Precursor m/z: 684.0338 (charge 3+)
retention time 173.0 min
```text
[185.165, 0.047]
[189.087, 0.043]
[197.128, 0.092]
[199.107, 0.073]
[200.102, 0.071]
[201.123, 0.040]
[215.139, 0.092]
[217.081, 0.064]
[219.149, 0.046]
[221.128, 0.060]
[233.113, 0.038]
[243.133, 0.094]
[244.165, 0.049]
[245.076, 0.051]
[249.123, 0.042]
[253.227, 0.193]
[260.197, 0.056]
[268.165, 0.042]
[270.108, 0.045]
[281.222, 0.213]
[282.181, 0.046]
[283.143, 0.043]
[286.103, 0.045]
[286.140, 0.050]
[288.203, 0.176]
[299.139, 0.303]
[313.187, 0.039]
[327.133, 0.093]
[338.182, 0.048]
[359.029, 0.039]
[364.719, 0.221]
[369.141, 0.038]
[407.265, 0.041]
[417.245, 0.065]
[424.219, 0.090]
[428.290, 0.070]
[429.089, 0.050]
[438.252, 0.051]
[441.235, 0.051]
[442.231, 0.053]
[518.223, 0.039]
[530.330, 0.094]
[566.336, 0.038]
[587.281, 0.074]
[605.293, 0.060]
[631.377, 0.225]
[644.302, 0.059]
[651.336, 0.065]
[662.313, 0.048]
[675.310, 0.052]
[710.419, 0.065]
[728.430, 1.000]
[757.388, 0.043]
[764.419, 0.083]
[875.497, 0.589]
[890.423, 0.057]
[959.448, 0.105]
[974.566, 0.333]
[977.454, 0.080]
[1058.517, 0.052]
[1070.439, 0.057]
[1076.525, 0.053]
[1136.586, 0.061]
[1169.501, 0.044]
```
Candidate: ELAQYGLDSVVFPTIEIR - 99%
Chemical formula: C94H148N22O29 | Calculated monoisotopic mass: 2049.0783 Da | Share of listed intensity explained: 63% | Protein: Uroporphyrinogen-III synthase (hemD, Q8KCJ3) | Neutral mass: 2049.080 Da
Annotation:
y6: 728.430
y7: 875.497
y8: 974.566
y5: 631.377
y6(2+): 364.719
y2: 288.203
b9-H2O: 959.448
b2: 243.133
y4: 530.330
a2: 215.139
b4-H2O: 424.219
b9: 977.454
b5-H2O: 587.281
int. PT: 199.107
int. AQ: 200.102
y3: 417.245
y6-H2O: 710.419
b5: 605.293
b6-H2O: 644.302
b8: 890.423
b4: 442.231
b10: 1076.525
b10-H2O: 1058.517
int. PTIE: 441.235
y7(2+): 438.252
int. GLD: 286.140
b6: 662.313
b7-H2O: 757.388
int. LAQ: 313.187

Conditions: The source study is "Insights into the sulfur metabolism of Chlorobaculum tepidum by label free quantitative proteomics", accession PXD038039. Organism: Chlorobaculum tepidum TLS. Recorded for this sample: material: whole cell lysate; time: 20 hours post incubation. Protein digestion was performed with trypsin. Fragmentation by HCD.